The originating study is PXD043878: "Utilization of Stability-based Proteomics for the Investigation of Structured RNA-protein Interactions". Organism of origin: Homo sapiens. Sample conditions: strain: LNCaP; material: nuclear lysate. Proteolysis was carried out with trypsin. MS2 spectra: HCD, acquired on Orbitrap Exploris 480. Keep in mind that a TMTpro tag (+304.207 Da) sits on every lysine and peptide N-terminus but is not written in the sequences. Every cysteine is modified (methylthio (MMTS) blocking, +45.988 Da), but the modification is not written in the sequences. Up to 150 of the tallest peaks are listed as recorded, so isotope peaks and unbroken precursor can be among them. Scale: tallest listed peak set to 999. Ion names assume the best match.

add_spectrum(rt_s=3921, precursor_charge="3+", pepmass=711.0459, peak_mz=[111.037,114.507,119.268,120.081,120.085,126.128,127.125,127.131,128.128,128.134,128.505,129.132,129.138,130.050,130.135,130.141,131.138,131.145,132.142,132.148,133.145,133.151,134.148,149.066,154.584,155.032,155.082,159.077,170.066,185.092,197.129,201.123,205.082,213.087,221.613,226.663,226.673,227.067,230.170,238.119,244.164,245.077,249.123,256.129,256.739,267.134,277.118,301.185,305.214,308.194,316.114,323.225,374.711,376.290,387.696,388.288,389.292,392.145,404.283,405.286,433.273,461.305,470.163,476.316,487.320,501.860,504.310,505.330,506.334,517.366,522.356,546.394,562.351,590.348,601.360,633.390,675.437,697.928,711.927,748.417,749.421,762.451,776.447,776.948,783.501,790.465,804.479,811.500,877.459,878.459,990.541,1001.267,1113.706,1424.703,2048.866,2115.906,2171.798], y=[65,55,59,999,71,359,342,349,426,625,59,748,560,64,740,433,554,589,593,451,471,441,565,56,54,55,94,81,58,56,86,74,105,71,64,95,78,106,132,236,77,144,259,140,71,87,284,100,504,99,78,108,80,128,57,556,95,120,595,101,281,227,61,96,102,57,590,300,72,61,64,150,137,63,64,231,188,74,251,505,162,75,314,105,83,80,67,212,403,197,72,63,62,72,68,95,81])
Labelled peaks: 205.082 is y2 +DA, 404.283 is b1 +V, 505.330 is b2 +T, 633.390 is b3 +Q, 748.417 is b4 +D, 877.459 is b5 +E, 990.541 is b6 +L, 776.447 is b8^2 +KE, 316.114 is y3-H2O, 487.320 is b2-H2O, 376.290 is a1, 392.145 is internal FED, 675.437 is internal ELK, 790.465 is internal DELK, 804.479 is internal ELKE, 120.081 is Imm-F, 305.214 is whole tag, 126.128 is reporter ion, 127.125 is reporter ion, 127.131 is reporter ion, 128.128 is reporter ion, 128.134 is reporter ion, 129.132 is reporter ion, 129.138 is reporter ion, 130.135 is reporter ion, 130.141 is reporter ion, 131.138 is reporter ion, 131.145 is reporter ion, 132.142 is reporter ion, 132.148 is reporter ion, 133.145 is reporter ion, 133.151 is reporter ion, 134.148 is reporter ion, 405.286 is b1+i, 506.334 is b2+i, 749.421 is b4+i, 776.948 is b8^2+i, 878.459 is b5+i
Best match: VTQDELKEVFEDA - 0.99
Chemical formula: C82[13C]14H153N17[15N]4O32; Mass error: -8.6 ppm; Share of listed intensity explained: 66%; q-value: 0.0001; From protein: Nucleolin (NCL, P19338); Precursor neutral mass: 2130.116 Da; Termini: one end was not made by the enzyme